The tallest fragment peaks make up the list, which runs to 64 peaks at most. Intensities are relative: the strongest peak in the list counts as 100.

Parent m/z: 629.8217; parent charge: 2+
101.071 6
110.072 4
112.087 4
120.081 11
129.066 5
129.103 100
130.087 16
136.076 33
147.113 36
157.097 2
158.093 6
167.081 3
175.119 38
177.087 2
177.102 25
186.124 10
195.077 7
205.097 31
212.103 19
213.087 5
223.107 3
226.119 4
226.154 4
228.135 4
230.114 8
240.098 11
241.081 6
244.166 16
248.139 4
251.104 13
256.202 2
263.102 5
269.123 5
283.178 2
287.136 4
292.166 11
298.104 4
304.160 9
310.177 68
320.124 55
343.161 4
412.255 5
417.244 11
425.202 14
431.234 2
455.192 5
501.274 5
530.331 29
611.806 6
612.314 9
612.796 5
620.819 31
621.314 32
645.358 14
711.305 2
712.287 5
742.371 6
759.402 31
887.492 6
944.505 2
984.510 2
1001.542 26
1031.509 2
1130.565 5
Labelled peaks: 175.119 y1; 621.314 p-NH3^2+; 759.402 y6; 620.819 p-H2O^2+; 530.331 y4; 1001.542 y9; 645.358 y5; 417.244 y3; 240.098 b2-H2O; 304.160 y2; 230.114 a2; 158.093 y1-NH3; 887.492 y7; 241.081 b2-NH3; 101.071 a1; 742.371 y6-NH3; 501.274 y9^2+; 712.287 b7-NH3; 1130.565 y10; 287.136 a3; 112.087 imm. R-NH3; 343.161 internal-NDL; 298.104 b3-NH3; 711.305 b7-H2O; 984.510 y9-NH3; 944.505 y8
Suggested sequence: QEGGKNDLLER
Est. probability: 0.99
Chemical formula: C51H87N17O20 | Matched intensity: 36% | Bond coverage: 10 of 10 | Protein match: Adenylosuccinate lyase (ad-4, Q7SBI4) | Position in protein: 412-422 | Protein's organism: Neurospora crassa | Observed mass: 1257.629 Da | Stretches of unproven order: none

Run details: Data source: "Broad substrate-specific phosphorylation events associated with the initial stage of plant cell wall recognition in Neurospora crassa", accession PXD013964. The sample was obtained from Neurospora crassa. The sample: strain: FGSC 2489; genotype: wild type; medium: Vogel's salts, pre-grown on 2% sucrose; treatment: D-galacturonic acid + L-rhamnose; dose: 1 mM each; time: 2 minute. Digestion was done with trypsin. The mass spectrometer used for acquisition was Q Exactive.